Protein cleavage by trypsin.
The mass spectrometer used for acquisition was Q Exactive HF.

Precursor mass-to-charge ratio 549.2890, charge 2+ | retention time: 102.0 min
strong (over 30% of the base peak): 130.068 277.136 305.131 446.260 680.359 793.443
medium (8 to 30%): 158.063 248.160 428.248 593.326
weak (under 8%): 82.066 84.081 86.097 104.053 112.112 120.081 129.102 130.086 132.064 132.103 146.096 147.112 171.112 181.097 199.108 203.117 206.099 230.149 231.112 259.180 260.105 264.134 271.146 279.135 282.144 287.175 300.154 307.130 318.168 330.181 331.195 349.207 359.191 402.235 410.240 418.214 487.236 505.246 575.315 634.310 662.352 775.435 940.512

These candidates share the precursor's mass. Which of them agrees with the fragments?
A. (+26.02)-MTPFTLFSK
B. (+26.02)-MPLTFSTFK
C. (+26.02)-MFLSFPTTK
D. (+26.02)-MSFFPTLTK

C

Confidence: probable, 90%
Peak identities: 130.068 -> a1; 277.136 -> a2; 446.260 -> y4; 305.131 -> b2; 793.443 -> y7; 680.359 -> y6; 158.063 -> b1; 248.160 -> y2; 593.326 -> y5; 428.248 -> y4-H2O; 86.097 -> immonium L/I; 487.236 -> b4-H2O; 120.081 -> immonium F; 129.102 -> y1-H2O; 147.112 -> y1; 282.144 -> internal PTT-H2O; 940.512 -> y8; 418.214 -> b3; 775.435 -> y7-H2O; 84.081 -> immonium K-NH3; 130.086 -> y1-NH3; 349.207 -> y3; 199.108 -> internal PT; 662.352 -> y6-H2O; 104.053 -> immonium M; 505.246 -> b4; 230.149 -> y2-H2O; 575.315 -> y5-H2O; 300.154 -> internal PTT; 181.097 -> internal PT-H2O; 171.112 -> internal PT-CO; 331.195 -> y3-H2O; 634.310 -> b5-H2O